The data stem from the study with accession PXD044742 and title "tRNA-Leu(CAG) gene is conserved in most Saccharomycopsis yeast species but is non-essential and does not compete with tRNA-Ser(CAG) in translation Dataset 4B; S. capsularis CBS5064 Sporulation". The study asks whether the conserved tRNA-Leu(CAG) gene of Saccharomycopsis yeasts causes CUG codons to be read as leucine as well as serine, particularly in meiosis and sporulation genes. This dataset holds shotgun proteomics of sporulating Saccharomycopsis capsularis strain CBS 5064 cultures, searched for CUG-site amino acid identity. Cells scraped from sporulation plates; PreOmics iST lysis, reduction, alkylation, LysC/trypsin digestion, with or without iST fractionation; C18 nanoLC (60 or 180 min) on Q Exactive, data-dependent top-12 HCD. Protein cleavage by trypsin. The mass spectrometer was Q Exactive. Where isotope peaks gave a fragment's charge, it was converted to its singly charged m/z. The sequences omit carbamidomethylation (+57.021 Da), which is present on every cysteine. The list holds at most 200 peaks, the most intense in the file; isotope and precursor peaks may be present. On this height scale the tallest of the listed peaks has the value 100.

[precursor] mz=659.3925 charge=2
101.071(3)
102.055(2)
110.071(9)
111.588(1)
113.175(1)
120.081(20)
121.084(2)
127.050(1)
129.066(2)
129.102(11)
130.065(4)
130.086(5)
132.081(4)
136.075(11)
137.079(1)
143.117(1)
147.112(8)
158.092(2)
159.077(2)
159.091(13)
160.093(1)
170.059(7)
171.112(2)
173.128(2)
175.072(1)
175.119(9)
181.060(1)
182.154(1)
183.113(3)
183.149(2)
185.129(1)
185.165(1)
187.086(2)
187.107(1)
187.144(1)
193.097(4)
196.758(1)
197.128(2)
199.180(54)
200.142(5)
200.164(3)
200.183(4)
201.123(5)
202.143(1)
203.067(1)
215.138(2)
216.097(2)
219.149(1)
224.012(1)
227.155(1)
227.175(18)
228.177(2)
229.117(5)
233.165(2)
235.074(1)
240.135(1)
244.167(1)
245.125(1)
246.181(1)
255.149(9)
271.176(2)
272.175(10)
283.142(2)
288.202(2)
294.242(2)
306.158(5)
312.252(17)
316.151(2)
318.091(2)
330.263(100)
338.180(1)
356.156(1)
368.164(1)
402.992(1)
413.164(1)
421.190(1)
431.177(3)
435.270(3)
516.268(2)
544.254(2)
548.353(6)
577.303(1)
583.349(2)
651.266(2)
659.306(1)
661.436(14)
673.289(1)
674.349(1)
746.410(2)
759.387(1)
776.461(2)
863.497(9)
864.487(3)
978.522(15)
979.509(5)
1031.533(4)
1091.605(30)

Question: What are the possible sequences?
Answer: IIIDSDILFIR
Certainty: confident, 99%

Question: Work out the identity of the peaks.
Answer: 120.081 [imm F], 121.084 [imm F isotope], 158.092 [y1-NH3+], 175.119 [y1+], 199.180 [a2+], 200.183 [a2+ isotope], 227.175 [b2+], 228.177 [b2+ isotope], 271.176 [y2-NH3+], 288.202 [y2+], 316.151 [internal-IDS], 318.091 [internal-DSD], 431.177 [internal-IDSD], 435.270 [y3+], 548.353 [y4+], 661.436 [y5+], 776.461 [y6+], 863.497 [y7+], 978.522 [y8+], 1091.605 [y9+]

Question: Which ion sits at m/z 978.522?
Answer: At m/z 978.522 the ion is y8+, which denotes the last 8 residues (DSDILFIR), charge 1+.

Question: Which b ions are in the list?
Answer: b2.

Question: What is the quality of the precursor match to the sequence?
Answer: m/z calculated: 659.3925. Resulting error: 0.0 ppm.

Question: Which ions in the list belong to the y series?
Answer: y1, y2, y3, y4, y5, y6, y7, y8 and y9.